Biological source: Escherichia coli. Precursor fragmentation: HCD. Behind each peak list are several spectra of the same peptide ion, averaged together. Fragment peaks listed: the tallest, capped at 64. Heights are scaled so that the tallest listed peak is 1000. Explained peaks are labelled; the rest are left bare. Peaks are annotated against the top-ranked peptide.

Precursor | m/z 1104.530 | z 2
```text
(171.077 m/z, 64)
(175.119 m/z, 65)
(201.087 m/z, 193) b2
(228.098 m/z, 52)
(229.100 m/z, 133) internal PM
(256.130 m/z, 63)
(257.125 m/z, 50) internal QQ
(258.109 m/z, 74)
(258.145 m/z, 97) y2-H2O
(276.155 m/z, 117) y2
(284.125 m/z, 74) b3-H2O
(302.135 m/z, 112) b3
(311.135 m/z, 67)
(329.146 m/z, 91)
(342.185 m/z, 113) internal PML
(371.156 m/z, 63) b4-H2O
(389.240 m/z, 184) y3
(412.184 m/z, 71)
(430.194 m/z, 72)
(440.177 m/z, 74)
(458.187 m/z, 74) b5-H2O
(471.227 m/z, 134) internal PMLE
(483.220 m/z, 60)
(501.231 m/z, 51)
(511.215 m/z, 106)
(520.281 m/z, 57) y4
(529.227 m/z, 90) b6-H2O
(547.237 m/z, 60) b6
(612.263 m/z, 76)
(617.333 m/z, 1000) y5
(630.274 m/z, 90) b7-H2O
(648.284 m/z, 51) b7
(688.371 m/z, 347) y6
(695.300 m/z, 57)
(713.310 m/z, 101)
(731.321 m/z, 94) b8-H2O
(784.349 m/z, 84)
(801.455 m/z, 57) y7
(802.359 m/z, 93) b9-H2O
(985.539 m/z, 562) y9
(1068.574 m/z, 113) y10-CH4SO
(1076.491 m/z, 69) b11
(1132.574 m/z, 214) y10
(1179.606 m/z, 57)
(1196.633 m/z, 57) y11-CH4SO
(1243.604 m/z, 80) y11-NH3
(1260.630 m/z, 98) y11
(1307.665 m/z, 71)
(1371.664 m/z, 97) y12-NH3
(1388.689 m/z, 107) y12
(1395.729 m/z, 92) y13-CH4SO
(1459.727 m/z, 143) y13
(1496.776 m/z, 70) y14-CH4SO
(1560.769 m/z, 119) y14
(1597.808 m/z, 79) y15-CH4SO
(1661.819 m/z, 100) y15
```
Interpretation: AETSSATTAQQM[Oxidation]PSLAPMLEK (confidence 0.99)
Elemental formula: C91H154N24O35S2 | Matched intensity: 80% | Organism: Escherichia coli